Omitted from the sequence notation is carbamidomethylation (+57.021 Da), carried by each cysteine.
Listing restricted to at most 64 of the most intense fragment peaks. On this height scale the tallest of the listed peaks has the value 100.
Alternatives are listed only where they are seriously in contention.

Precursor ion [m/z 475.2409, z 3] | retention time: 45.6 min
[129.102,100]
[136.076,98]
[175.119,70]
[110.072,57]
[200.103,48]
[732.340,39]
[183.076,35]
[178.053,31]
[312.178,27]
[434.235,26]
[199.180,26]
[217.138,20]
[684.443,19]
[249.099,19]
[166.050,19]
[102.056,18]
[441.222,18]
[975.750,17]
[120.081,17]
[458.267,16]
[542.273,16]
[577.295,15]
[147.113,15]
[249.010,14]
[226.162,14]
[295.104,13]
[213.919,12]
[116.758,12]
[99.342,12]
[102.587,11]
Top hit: AQLLEHYQEHR (confidence 99%)
Elemental formula: C62H94N20O19
Precursor error: +0.3 ppm
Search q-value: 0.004
Source protein: 2-oxoisovalerate dehydrogenase subunit alpha (LtaPh_2116300, A0A640KG17)
Residues: 461-471
Organism: Leishmania tarentolae
Stretches of unproven order: A1-Q2, L3-H6, Y7-Q8
Annotation:
ion	m/z
immonium Y	136.076
y1	175.119
immonium H	110.072
b2	200.103
y5	732.340
b2-NH3	183.076
y2	312.178
immonium E	102.056
y3	441.222

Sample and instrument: Species listed for the study: Leishmania tarentolae and Trypanosoma cruzi cruzi. Protein digestion was performed with trypsin. Tandem mass spectra were obtained on Q Exactive by means of HCD fragmentation.